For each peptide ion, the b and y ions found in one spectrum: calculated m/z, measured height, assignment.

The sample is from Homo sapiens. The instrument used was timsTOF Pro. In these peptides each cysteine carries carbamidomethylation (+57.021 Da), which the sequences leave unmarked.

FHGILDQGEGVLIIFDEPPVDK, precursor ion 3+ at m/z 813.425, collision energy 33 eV
285.135=0.06 [b2]
458.261=0.25 [y4]
473.729=0.33 [y8++]
499.241=0.49 [b9++]
527.751=0.24 [b10++]
530.271=0.26 [y9++]
555.314=0.29 [y5]
577.285=0.62 [b11++]
586.814=0.28 [y10++]
633.828=1.00 [b12++]
683.351=0.13 [b6]
684.356=0.06 [y6]
690.370=0.25 [b13++]
746.912=0.06 [b14++]
799.383=0.15 [y7]
811.410=0.16 [b7]
820.446=0.19 [b15++]
946.452=0.30 [y8]
1054.495=0.14 [b10]
1059.536=0.15 [y9]
1153.564=0.20 [b11]
1172.620=0.43 [y10]

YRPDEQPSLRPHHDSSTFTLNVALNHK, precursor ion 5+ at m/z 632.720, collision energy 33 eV
284.172=0.18 [y2]
320.172=0.17 [b2]
341.206=0.26 [y6++]
395.180=0.23 [b6++]
398.215=0.23 [y3]
398.227=0.12 [y7++]
454.769=0.19 [y8++]
487.222=0.21 [b8++]
511.299=0.39 [y4]
532.251=0.32 [b4]
582.336=1.00 [y5]
621.815=0.23 [b10++]
661.294=0.53 [b5]
681.404=0.13 [y6]
738.871=0.29 [b12++]
789.353=0.21 [b6]
795.447=0.30 [y7]
807.400=0.10 [b13++]
864.914=0.23 [b14++]
908.531=0.12 [y8]
951.946=0.04 [b16++]
1002.470=0.23 [b17++]
1076.004=0.04 [b18++]
1126.528=0.22 [b19++]

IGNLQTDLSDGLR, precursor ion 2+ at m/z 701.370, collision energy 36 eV
285.156=0.47 [b3]
288.203=0.46 [y2]
345.224=0.26 [y3]
398.240=0.24 [b4]
460.251=0.23 [y4]
526.298=0.15 [b5]
547.283=0.23 [y5]
627.346=0.32 [b6]
660.367=0.31 [y6]
742.373=0.13 [b7]
775.394=0.46 [y7]
876.442=1.00 [y8]
1004.501=0.24 [y9]
1057.516=0.13 [b10]
1117.585=0.32 [y10]
1231.628=0.11 [y11]
1288.649=0.15 [y12]

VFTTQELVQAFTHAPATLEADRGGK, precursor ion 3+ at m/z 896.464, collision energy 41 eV
247.144=0.24 [b2]
348.192=0.51 [b3]
417.257=0.60 [y4]
449.239=0.52 [b4]
473.751=0.49 [y9++]
532.284=0.11 [y5]
557.796=0.66 [y11++]
577.298=0.59 [b5]
593.315=0.40 [y12++]
603.321=0.50 [y6]
661.844=0.50 [y13++]
706.341=1.00 [b6]
712.368=0.26 [y14++]
732.363=0.53 [y7]
751.886=0.31 [b13++]
785.902=0.77 [y15++]
787.404=0.47 [b14++]
819.425=0.24 [b7]
821.421=0.11 [y16++]
835.930=0.21 [b15++]
845.448=0.44 [y8]
871.449=0.46 [b16++]
885.450=0.61 [y17++]
918.493=0.31 [b8]
934.984=0.34 [y18++]
946.495=0.22 [y9]
991.526=0.55 [y19++]
1046.552=0.10 [b9]
1056.048=0.54 [y20++]
1078.555=0.42 [b20++]
1114.585=0.36 [y11]
1117.589=0.29 [b10]
1120.077=0.80 [y21++]
1170.601=0.75 [y22++]
1185.622=0.63 [y12]
1214.119=0.25 [b22++]
1221.125=0.72 [y23++]
1271.140=0.11 [b24++]
1294.659=0.31 [y24++]
1322.681=0.10 [y13]

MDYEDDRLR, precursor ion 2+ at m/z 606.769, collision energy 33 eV
247.075=0.33 [b2]
288.203=0.47 [y2]
410.138=0.42 [b3]
444.304=1.00 [y3]
539.181=0.27 [b4]
559.331=0.28 [y4]
654.208=0.25 [b5]
674.358=0.57 [y5]
769.234=0.32 [b6]
803.401=0.42 [y6]
925.336=0.25 [b7]
966.464=0.21 [y7]
1038.420=0.25 [b8]
1081.491=0.07 [y8]

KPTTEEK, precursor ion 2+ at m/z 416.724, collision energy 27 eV
226.155=0.18 [b2]
276.155=0.38 [y2]
405.198=0.17 [y3]
506.246=0.73 [y4]
557.293=0.32 [b5]
607.293=1.00 [y5]
686.336=0.34 [b6]
704.346=0.99 [y6]